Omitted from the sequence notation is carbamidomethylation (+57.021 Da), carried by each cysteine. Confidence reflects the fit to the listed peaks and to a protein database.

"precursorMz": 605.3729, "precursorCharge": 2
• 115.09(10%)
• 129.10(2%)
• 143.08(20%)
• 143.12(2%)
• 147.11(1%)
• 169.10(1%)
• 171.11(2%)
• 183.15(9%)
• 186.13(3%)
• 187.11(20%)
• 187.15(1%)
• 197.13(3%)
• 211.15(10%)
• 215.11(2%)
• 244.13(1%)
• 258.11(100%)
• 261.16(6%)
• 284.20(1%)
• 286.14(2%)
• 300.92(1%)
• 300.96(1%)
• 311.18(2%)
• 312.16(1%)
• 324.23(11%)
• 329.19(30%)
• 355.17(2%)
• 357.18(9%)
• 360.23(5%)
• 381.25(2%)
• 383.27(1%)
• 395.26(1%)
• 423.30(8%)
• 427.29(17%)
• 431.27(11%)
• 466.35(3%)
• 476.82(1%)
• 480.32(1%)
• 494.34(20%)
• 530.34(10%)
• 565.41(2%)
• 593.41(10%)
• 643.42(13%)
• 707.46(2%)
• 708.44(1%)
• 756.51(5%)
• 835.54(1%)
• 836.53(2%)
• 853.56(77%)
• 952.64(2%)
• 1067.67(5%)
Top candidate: AADVPIIVAVNK
Confidence: 99%
Precursor mass error: +15.2 ppm | Explained intensity: 95% | Cleavages seen: 10 of 11 | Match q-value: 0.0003 | Observed mass: 1208.731 Da
Peak assignments: a2 = 115.09 | y1-H2O = 129.10 | b2 = 143.08 | internal VA-CO = 143.12 | y1 = 147.11 | internal VA = 171.11 | internal PI-CO = 183.15 | internal DV-CO = 187.11 | internal VP = 197.13 | internal PI = 211.15 | internal DV = 215.11 | y2-NH3 = 244.13 | b3 = 258.11 | y2 = 261.16 | internal IVA = 284.20 | internal ADV = 286.14 | internal DVP = 312.16 | internal PII = 324.23 | a4 = 329.19 | b4 = 357.18 | y3 = 360.23 | internal IVAV = 383.27 | internal VPII = 423.30 | y8²⁺ = 427.29 | y4 = 431.27 | y9²⁺ = 476.82 | internal PIIVA = 494.34 | y5 = 530.34 | internal PIIVAV = 593.41 | y6 = 643.42 | y7 = 756.51 | y8-NH3 = 836.53 | y8 = 853.56 | y9 = 952.64 | y10 = 1067.67

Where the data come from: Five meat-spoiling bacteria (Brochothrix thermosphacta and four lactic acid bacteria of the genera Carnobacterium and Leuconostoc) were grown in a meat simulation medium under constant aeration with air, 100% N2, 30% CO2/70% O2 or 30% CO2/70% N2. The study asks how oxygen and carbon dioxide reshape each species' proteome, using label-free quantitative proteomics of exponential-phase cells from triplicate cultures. Recorded for this sample: material: bacterial cells; medium: meat simulation medium; time: exponential growth phase. The sample was digested using trypsin. Acquisition details: instrument Q Exactive HF-X, fragmentation HCD.